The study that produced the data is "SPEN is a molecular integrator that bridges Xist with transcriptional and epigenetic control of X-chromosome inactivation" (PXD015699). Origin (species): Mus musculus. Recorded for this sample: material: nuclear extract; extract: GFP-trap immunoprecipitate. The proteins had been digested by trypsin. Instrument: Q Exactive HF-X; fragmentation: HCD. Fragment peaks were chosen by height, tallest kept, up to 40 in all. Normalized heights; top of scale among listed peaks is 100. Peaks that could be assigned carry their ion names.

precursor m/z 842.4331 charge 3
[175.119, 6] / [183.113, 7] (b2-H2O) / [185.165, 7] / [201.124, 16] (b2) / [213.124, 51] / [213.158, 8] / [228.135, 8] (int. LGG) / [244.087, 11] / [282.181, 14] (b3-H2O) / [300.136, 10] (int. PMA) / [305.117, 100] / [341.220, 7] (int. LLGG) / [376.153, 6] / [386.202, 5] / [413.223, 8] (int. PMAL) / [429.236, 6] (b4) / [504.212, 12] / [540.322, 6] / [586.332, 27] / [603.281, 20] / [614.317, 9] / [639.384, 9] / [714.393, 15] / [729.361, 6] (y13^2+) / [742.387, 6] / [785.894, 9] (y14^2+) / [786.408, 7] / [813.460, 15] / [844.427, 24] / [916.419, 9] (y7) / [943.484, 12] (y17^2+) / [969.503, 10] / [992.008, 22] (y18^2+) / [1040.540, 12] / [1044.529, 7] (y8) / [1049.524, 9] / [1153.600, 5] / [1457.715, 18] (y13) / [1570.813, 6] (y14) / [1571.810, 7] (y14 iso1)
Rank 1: LSVENPMALLGGDALKFSEMFQK
Certainty: 0.90
Calculated mass: 2524.2706 Da
Precursor error: +2.7 ppm
Share of listed intensity explained: 31%
Residues whose order the peaks leave open: L1-S2, V3-E4, M7-L9, G11-L15, F17-K23